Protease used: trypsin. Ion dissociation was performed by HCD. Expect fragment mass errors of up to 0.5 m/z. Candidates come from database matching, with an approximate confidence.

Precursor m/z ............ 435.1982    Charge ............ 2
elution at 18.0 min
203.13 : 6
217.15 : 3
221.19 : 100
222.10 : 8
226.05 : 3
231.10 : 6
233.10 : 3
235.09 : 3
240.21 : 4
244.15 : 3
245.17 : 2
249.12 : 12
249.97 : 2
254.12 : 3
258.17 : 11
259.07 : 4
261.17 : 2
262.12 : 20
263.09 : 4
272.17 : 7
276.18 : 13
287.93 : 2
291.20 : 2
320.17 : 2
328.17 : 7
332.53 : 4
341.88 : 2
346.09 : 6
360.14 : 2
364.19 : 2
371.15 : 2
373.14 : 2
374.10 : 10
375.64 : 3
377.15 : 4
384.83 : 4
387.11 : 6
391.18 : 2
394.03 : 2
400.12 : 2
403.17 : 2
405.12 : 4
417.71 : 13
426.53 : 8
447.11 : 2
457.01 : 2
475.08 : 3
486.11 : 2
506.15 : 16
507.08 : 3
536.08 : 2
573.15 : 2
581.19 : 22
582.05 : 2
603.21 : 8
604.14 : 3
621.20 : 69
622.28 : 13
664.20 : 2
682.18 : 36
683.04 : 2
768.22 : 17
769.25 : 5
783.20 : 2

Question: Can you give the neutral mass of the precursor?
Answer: The calculation (m/z − 1.00728) × 2 returns 868.382 Da.

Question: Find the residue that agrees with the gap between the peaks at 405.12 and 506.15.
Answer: The distance between the peaks is 101.03, which fits the residue mass of threonine (T), 101.05.

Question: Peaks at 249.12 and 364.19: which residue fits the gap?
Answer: The observed gap, 115.07, agrees with the residue mass of aspartate (D), 115.03.

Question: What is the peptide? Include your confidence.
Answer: TFDTEEK
Chance of being right: 99%
Close rivals: nothing close

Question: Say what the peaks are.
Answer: 221.19 = a2; 231.10 = b2-H2O; 249.12 = b2; 258.17 = y2-H2O; 276.18 = y2; 346.09 = b3-H2O; 364.19 = b3; 387.11 = y3-H2O; 405.12 = y3; 447.11 = b4-H2O; 506.15 = y4; 507.08 = y4 iso1; 603.21 = y5-H2O; 621.20 = y5; 622.28 = y5 iso1; 768.22 = y6; 769.25 = y6 iso1

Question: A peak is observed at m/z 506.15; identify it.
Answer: Peak at m/z 506.15, assigned y4: the last 4 residues (TEEK), charge 1+.